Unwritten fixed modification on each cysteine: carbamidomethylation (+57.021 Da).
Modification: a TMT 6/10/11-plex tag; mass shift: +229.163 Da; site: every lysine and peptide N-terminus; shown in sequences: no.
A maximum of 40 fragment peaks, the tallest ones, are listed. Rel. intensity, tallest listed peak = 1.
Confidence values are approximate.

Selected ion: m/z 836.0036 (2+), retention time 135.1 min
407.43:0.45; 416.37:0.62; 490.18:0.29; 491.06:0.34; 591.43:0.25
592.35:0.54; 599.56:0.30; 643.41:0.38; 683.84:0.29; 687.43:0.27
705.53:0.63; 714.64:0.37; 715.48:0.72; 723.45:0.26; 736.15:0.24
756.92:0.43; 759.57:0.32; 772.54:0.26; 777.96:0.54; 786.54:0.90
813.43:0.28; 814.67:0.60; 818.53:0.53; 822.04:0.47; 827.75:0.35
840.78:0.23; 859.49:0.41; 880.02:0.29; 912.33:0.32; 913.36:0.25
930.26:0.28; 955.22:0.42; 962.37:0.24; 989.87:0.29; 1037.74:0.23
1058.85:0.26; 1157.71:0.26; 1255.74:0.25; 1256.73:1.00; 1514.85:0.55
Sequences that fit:
1. ADVQAVVSAVTLLR 90%
Precursor mass error: -0.2 ppm
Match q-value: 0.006
Source protein: Unhealthy ribosome biogenesis protein 2 homolog (URB2, Q14146)
Position in protein: 1262-1275
Organism: Homo sapiens
Measured neutral mass: 1669.993 Da
Residues the ladder does not order: A1-D2, V3-Q4, S8-R14
Fragment annotation: 416.37 b2 | 643.41 b4 | 714.64 b5 | 759.57 y7 | 813.43 b6 | 1255.74 y12

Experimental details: The sample originates from Homo sapiens. Conditions of this sample: fraction: 2. Proteins were subjected to digestion with trypsin. How were the spectra acquired? On Orbitrap Fusion Lumos, using CID. Fragments were measured at unit resolution, so match them within 0.5 m/z.